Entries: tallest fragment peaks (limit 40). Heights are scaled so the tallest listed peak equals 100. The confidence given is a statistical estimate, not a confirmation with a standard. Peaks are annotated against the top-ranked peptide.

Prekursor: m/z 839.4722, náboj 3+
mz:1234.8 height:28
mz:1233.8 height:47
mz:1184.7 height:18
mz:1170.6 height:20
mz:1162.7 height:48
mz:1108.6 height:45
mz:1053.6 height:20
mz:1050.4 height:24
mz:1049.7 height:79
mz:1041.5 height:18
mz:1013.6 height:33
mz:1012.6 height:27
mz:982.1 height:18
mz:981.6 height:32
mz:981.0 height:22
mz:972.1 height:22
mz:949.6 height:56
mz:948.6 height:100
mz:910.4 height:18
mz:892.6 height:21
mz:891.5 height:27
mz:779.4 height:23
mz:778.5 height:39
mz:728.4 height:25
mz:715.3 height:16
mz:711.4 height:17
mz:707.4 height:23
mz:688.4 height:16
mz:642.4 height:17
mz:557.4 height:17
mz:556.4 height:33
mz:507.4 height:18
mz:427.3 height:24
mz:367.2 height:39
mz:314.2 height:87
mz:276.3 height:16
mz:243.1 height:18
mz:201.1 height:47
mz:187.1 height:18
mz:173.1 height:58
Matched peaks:
* 367.2 = y3+ +GYK
* 707.4 = y6+ +NLL
* 778.5 = y7+ +A
* 891.5 = y8+ +I
* 948.6 = y9+ +G
* 1049.7 = y10+ +T
* 1162.7 = y11+ +L
* 1233.8 = y12+ +A
* 981.0 = y20++
* 201.1 = b2+ +SI
* 314.2 = b3+ +I
* 427.3 = b4+ +I
* 556.4 = b5+ +E
* 1012.6 = b10+
* 1170.6 = b12+ +TG
* 642.4 = b13++ +I
* 972.1 = y20-H2O++
* 173.1 = a2+
* 779.4 = y7+ isotope
* 949.6 = y9+ isotope
* 1234.8 = y12+ isotope
Matches:
  SIIIEPTSGNTGIALTGIANLLGYK (very high, 99%)
Formula: C113H190N28O36 | Calculated monoisotopic mass: 2515.3898 Da | Mass error: +2.0 ppm | Share of listed intensity explained: 68% | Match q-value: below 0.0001 | Protein: Pyridoxal-5'-phosphate-dependent protein beta subunit (Nmar_0670, A9A477) | Taxon: Nitrosopumilus maritimus | Residues whose order the peaks leave open: S1-I2, P6-N10, T11-G12, N20-L22, G23-K25

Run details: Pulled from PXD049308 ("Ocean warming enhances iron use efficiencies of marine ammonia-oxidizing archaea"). This one is from Nitrosopumilus maritimus SCM1. The sample: strain: SCM1; material: whole cells; medium: trace metal clean medium with 1 mM ammonia. The protein sample was treated with trypsin for digestion. Source instrument: Orbitrap Fusion. Fragment tolerance: 0.5 m/z.